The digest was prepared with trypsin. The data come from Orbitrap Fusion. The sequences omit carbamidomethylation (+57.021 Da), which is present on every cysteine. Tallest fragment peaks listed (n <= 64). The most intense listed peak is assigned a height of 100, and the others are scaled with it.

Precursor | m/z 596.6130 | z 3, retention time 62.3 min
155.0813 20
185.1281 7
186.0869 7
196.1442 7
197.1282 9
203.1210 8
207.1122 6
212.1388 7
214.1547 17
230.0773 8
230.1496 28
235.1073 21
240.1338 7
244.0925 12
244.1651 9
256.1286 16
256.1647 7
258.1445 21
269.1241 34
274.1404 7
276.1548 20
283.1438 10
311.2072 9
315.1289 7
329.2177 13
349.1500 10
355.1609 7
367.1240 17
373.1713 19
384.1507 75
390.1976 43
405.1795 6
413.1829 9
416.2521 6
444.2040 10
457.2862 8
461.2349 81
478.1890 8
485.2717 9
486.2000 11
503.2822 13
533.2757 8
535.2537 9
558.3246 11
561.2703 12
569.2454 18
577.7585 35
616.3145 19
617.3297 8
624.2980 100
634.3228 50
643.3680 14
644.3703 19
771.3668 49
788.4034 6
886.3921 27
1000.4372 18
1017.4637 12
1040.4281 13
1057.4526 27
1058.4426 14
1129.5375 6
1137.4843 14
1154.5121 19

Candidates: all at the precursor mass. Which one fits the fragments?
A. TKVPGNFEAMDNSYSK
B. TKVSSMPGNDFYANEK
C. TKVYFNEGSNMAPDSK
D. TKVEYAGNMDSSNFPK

Candidate B: TKVSSMPGNDFYANEK. Matched b and y ions stand at 2 for A, 17 for B, 2 for C and 3 for D.

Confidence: very strong
Ions assigned: 624.2980: y(5) | 461.2349: y(4) | 384.1507: int(PGND) | 634.3228: b(6) | 771.3668: y(6) | 390.1976: y(3) | 577.7585: y(10) 2+ | 269.1241: int(PGN) | 230.1496: b(2) | 1057.4526: y(9) | 886.3921: y(7) | 258.1445: y(2)-H2O | 235.1073: int(YA) | 276.1548: y(2) | 155.0813: int(PG) | 616.3145: b(6)-H2O | 373.1713: y(3)-NH3 | 1154.5121: y(10) | 1000.4372: y(8) | 569.2454: y(10)-NH3 2+ | 256.1286: int(VSS-H2O) | 1137.4843: y(10)-NH3 | 329.2177: b(3) | 503.2822: b(5) | 1040.4281: y(9)-NH3 | 244.0925: int(NE) | 1017.4637: b(10) | 349.1500: int(YAN) | 444.2040: y(4)-NH3 | 311.2072: b(3)-H2O | 485.2717: b(5)-H2O | 230.0773: int(ND) | 478.1890: int(YANE) | 274.1404: int(VSS) | 315.1289: int(ANE) | 212.1388: b(2)-H2O | 186.0869: int(AN) | 405.1795: int(VSSM) | 788.4034: b(8) | 207.1122: int(YA-CO) | 416.2521: b(4)